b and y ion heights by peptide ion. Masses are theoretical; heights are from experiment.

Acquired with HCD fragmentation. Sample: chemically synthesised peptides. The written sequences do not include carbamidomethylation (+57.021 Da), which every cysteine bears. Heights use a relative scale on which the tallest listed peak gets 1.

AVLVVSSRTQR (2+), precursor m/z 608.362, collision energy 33
171.113, 0.535 <b2>
175.119, 0.611 <y1>
284.197, 1.000 <b3>
303.178, 0.067 <y2>
324.183, 0.035 <y5^2>
367.699, 0.044 <y6^2>
383.265, 0.458 <b4>
404.225, 0.131 <y3>
417.233, 0.088 <y7^2>
466.767, 0.162 <y8^2>
482.334, 0.081 <b5>
523.309, 0.492 <y9^2>
569.366, 0.022 <b6>
572.844, 0.119 <y10^2>
647.358, 0.041 <y5>
734.390, 0.189 <y6>
812.499, 0.069 <b8>
833.459, 0.243 <y7>
913.547, 0.038 <b9>
932.527, 0.141 <y8>
1041.605, 0.346 <b10>
1045.611, 0.074 <y9>

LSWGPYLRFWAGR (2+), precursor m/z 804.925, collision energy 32
175.119, 1.000 <y1>
232.140, 0.198 <y2>
303.178, 0.194 <y3>
489.257, 0.242 <y4>
583.317, 0.221 <y9^2>
611.828, 0.239 <y10^2>
636.325, 0.362 <y5>
704.867, 0.427 <y11^2>
748.383, 0.381 <y12^2>
973.525, 0.190 <b8>
1306.673, 0.098 <b10>
1434.732, 0.320 <b12>

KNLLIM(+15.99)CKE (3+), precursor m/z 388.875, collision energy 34
148.060, 0.415 <y1>
243.145, 0.238 <b2>
276.155, 1.000 <y2>
348.656, 0.032 <y5^2>
356.229, 0.572 <b3>
405.198, 0.051 <y6^2>
436.186, 0.362 <y3>
469.313, 0.588 <b4>
582.397, 0.128 <b5>
583.221, 0.416 <y4>
696.305, 0.072 <y5>

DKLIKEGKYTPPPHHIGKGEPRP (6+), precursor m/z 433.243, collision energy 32
116.071, 0.286 <y1>
185.116, 0.051 <y3^2>
244.129, 0.231 <b2>
272.172, 0.124 <y2>
330.854, 0.296 <y9^3>
342.195, 0.065 <y6^2>
357.213, 0.294 <b3>
364.221, 0.022 <b6^2>
369.224, 1.000 <y3>
370.706, 0.119 <y7^2>
376.540, 0.064 <y10^3>
392.892, 0.060 <b10^3>
408.891, 0.216 <y11^3>
425.243, 0.079 <b11^3>
427.248, 0.153 <y8^2>
441.242, 0.627 <y12^3>
456.779, 0.044 <b8^2>
457.594, 0.033 <b12^3>
470.297, 0.138 <b4>
473.593, 0.316 <y13^3>
495.778, 0.313 <y9^2>
498.267, 0.047 <y4>
538.311, 0.048 <b9^2>
555.289, 0.300 <y5>
564.307, 0.239 <y10^2>
588.835, 0.054 <b10^2>
604.329, 0.053 <y16^3>
612.833, 0.429 <y11^2>
623.336, 0.023 <y17^3>
637.361, 0.031 <b11^2>
661.360, 0.486 <y12^2>
683.383, 0.035 <y6>
709.886, 0.064 <y13^2>
740.405, 0.317 <y7>
853.489, 0.102 <y8>
990.548, 0.053 <y9>

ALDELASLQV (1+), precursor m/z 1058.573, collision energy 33
185.128, 0.195 <b2>
246.145, 0.182 <y2>
300.155, 0.372 <b3>
429.198, 1.000 <b4>
542.282, 0.302 <b5>
613.319, 0.135 <b6>
700.351, 0.148 <b7>